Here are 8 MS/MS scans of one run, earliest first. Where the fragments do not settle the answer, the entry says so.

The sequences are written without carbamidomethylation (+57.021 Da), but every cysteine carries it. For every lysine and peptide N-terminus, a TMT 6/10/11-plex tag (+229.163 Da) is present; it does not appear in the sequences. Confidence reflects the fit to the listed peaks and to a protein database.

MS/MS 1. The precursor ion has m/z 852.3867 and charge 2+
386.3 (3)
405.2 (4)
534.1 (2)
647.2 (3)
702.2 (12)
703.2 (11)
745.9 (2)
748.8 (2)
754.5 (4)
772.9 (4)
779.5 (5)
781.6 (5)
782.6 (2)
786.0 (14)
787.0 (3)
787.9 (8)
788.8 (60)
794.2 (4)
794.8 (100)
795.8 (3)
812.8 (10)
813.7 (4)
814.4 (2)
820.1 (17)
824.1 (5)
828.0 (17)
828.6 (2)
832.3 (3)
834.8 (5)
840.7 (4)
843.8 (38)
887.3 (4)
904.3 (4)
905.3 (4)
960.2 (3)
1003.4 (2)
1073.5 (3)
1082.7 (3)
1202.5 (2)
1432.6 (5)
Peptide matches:
  GVSNDTSS(+79.97)LETER: 70%
  GVSNDTS(+79.97)SLETER: 15%
  GVSNDT(+79.97)SSLETER: 10%
From protein: Histone-lysine N-methyltransferase EHMT2 (EHMT2, Q96KQ7) | Location: 406-418 | Organism: Homo sapiens | Measured neutral mass: 1702.759 Da
Annotated peaks (top candidate): [(386.3, "b2"), (405.2, "y3"), (534.1, "y4"), (647.2, "y5"), (702.2, "b5"), (814.4, "y6"), (843.8, "parent-H2O^2"), (904.3, "y8-H3PO4")]

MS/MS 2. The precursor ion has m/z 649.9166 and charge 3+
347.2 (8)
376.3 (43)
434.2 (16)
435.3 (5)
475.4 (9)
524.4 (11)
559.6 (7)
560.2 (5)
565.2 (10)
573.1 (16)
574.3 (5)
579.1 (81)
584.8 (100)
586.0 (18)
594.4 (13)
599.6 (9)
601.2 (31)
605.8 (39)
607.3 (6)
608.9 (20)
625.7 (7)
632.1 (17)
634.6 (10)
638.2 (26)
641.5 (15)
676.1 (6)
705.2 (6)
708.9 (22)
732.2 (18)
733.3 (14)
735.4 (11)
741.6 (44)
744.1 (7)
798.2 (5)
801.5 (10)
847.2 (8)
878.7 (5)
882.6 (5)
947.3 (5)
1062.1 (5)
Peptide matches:
  NFDEES(+79.97)NAS(+79.97)MSTAR: 85%
Explained intensity: 23% | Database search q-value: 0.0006 | From protein: Chromodomain-helicase-DNA-binding protein 7 (CHD7, Q9P2D1) | Location: 2267-2280 | Organism: Homo sapiens | Measured neutral mass: 1946.728 Da
Annotated peaks: [(347.2, "y3"), (434.2, "y4"), (435.3, "y4 13C"), (524.4, "b7-H3PO4^2"), (560.2, "b8-H3PO4^2"), (565.2, "y5"), (573.1, "b7^2"), (607.3, "y10^2"), (608.9, "b8^2"), (708.9, "b10-H3PO4^2"), (732.2, "y6"), (735.4, "b4"), (801.5, "b11^2")]

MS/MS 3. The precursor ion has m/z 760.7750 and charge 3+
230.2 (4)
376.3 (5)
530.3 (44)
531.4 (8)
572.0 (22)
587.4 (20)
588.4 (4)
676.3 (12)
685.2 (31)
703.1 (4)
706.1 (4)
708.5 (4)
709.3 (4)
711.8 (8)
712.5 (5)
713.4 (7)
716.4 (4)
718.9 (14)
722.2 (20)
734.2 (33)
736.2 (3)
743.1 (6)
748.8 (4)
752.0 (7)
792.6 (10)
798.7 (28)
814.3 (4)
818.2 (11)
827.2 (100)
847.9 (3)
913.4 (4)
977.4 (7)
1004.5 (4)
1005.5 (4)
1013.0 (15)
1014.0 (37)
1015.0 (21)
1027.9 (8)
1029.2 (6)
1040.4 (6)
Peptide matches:
  KPTKPESQS(+79.97)PGK: 98%
Explained intensity: 54% | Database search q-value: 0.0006 | From protein: BCL-6 corepressor-like protein 1 (BCORL1, Q5H9F3) | Location: 1184-1195 | Organism: Homo sapiens | Measured neutral mass: 2279.303 Da
Annotated peaks: [(376.3, "y1"), (530.3, "y3"), (531.4, "y3 13C"), (572.0, "b4^2"), (587.4, "b1"), (588.4, "b1 13C"), (676.3, "b6-H2O^2 or b6-NH3^2"), (685.2, "b6^2"), (792.6, "b8^2"), (798.7, "y11-H3PO4^2 or y10^2"), (814.3, "y6-H3PO4"), (827.2, "b9-H3PO4^2"), (1040.4, "y8-H3PO4")]

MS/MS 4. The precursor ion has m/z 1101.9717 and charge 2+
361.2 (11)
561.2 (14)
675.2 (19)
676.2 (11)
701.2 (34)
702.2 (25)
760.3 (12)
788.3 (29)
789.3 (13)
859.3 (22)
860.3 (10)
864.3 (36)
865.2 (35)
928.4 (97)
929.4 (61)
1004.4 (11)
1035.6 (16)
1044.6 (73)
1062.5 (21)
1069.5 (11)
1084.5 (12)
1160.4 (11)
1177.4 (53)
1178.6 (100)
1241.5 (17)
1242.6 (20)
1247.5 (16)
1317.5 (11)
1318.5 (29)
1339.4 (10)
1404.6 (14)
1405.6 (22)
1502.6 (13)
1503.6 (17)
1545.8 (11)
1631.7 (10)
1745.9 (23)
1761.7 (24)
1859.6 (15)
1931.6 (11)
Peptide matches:
  DSENLAS(+79.97)PSEYPENGER: 98%
Explained intensity: 50% | From protein: Nuclear pore complex protein Nup98-Nup96 (NUP98, P52948) | Location: 617-633 | Organism: Homo sapiens | Measured neutral mass: 2201.929 Da
Annotated peaks: [(361.2, "y3"), (561.2, "b3"), (675.2, "b4"), (676.2, "b4 13C"), (701.2, "y6"), (760.3, "a5"), (788.3, "b5"), (789.3, "b5 13C"), (859.3, "b6"), (860.3, "b6 13C"), (864.3, "y7"), (928.4, "b7-H3PO4"), (929.4, "b7-H3PO4 13C"), (1160.4, "y10-NH3"), (1177.4, "y10"), (1241.5, "b10-H3PO4"), (1317.5, "y12-H3PO4"), (1339.4, "b10"), (1404.6, "b11-H3PO4"), (1502.6, "b11")]

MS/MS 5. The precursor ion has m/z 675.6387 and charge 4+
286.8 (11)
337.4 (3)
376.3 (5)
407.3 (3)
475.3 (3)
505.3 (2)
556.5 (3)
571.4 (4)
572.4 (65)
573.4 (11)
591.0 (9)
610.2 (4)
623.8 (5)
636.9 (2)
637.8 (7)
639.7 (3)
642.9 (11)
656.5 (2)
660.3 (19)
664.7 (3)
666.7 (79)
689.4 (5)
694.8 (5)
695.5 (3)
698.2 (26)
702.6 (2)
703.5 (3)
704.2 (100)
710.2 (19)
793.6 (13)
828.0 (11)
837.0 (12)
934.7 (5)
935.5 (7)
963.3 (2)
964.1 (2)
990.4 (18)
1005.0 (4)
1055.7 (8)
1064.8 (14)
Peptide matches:
  SPSGPVKS(+79.97)PPLSPVGTTPVK: 70%
  S(+79.97)PSGPVKSPPLSPVGTTPVK: 15%
  SPS(+79.97)GPVKSPPLSPVGTTPVK: 5%
From protein: Ashwin (C2orf49, Q9BVC5) | Location: 182-201 | Organism: Homo sapiens | Measured neutral mass: 2698.526 Da
Annotated peaks (top candidate): [(286.8, "y3^2"), (337.4, "y4^2"), (376.3, "y1"), (475.3, "y2"), (556.5, "b7^2"), (572.4, "y3"), (573.4, "y3 13C"), (591.0, "b8-H3PO4^2"), (656.5, "y4-NH3"), (793.6, "b11^2"), (828.0, "b12-H2O^2"), (837.0, "b12^2 or b13-H3PO4^2"), (1055.7, "b17-H2O^2"), (1064.8, "b17^2")]

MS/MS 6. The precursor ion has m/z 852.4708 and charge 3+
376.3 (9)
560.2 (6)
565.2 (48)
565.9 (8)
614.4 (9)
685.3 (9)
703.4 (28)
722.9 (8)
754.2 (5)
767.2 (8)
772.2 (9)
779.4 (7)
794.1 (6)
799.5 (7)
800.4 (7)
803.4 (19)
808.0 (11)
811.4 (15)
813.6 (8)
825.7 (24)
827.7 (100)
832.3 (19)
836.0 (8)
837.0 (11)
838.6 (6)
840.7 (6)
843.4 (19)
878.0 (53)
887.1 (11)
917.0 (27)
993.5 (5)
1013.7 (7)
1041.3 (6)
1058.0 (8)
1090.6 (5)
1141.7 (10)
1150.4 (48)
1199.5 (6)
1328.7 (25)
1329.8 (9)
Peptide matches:
  LENVSQLSLDKS(+79.97)PTEK: 99%
Explained intensity: 41% | From protein: Poly(ADP-ribose) glycohydrolase (PARG, Q86W56) | Location: 126-141 | Organism: Homo sapiens | Measured neutral mass: 2554.391 Da
Annotated peaks: [(376.3, "y1"), (565.2, "y6-H3PO4^2"), (614.4, "y6^2"), (685.3, "b4"), (703.4, "y4"), (722.9, "y9-H3PO4^2"), (779.4, "y10-H3PO4^2"), (843.4, "b11^2 or y11-H3PO4^2"), (878.0, "b12-H3PO4^2"), (887.1, "y12-H3PO4^2"), (993.5, "y14-H3PO4^2"), (1013.7, "b7"), (1058.0, "y15-H3PO4^2"), (1090.6, "b15^2"), (1328.7, "b10"), (1329.8, "b10 13C")]

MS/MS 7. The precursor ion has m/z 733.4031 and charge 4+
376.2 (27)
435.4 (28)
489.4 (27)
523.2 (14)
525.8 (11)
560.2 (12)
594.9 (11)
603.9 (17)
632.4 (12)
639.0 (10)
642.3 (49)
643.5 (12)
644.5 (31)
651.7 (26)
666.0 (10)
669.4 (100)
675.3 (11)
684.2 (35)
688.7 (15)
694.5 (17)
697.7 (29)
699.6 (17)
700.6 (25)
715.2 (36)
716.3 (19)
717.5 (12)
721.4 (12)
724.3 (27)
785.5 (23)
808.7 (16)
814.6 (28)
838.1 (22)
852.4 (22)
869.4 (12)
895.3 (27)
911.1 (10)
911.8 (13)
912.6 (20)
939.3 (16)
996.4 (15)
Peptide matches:
  GELIPISPSTEVGGSGIGT(+79.97)PPSVLK: 70%
  GELIPIS(+79.97)PSTEVGGSGIGTPPSVLK: 5%
  GELIPISPS(+79.97)TEVGGSGIGTPPSVLK: 5%
From protein: Myb-related protein B (MYBL2, P10244) | Location: 387-411 | Organism: Homo sapiens | Measured neutral mass: 2929.583 Da
Annotated peaks (top candidate): [(376.2, "y1"), (435.4, "y6^2"), (489.4, "y2"), (525.8, "y7^2"), (642.3, "b4"), (643.5, "b4 13C"), (675.3, "y4"), (721.4, "b5-H2O"), (852.4, "b6"), (869.4, "y6"), (912.6, "b17^2"), (996.4, "y18^2")]

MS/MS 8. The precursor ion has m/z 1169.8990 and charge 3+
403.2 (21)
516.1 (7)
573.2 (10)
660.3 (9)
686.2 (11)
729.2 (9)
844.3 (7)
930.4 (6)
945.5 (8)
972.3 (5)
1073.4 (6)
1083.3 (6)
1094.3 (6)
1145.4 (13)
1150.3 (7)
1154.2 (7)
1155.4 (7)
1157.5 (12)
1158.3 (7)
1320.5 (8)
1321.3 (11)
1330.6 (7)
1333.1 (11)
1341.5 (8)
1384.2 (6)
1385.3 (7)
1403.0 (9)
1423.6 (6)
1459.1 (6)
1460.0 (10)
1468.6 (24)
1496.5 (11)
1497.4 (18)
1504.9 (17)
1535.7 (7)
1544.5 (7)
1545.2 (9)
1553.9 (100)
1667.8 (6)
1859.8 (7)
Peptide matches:
  DMLAS(+79.97)PSTSGQLSQFGASLYGQQSALGLPMR: 70%
  DMLASPS(+79.97)TSGQLSQFGASLYGQQSALGLPMR: 10%
  DMLASPSTS(+79.97)GQLSQFGASLYGQQSALGLPMR: 10%
From protein: CCR4-NOT transcription complex subunit 2 (CNOT2, Q9NZN8) | Location: 57-87 | Organism: Homo sapiens | Measured neutral mass: 3506.675 Da
Annotated peaks (top candidate): [(403.2, "y3"), (516.1, "y4"), (573.2, "y5"), (660.3, "b4"), (686.2, "y6"), (729.2, "b5-H3PO4"), (844.3, "y8"), (930.4, "b15^2"), (945.5, "b17-H3PO4^2"), (972.3, "y9"), (1157.5, "y11"), (1158.3, "y11 13C"), (1320.5, "y12"), (1333.1, "b23^2 or y26-NH3^2"), (1341.5, "y26^2"), (1403.0, "b25-H2O^2 or b25-NH3^2"), (1459.1, "b26-H2O^2"), (1460.0, "y28^2"), (1468.6, "b26^2"), (1496.5, "b27^2"), (1497.4, "b12"), (1859.8, "b15")]

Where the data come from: Sample species: Homo sapiens. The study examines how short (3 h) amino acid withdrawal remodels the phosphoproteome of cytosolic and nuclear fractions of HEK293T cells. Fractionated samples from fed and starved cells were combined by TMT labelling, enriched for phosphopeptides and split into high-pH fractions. Digestion protease: trypsin. The fragmentation method was CID, and the measurements were made on Orbitrap Fusion Lumos. MS2 resolution: low (0.5 m/z tolerance).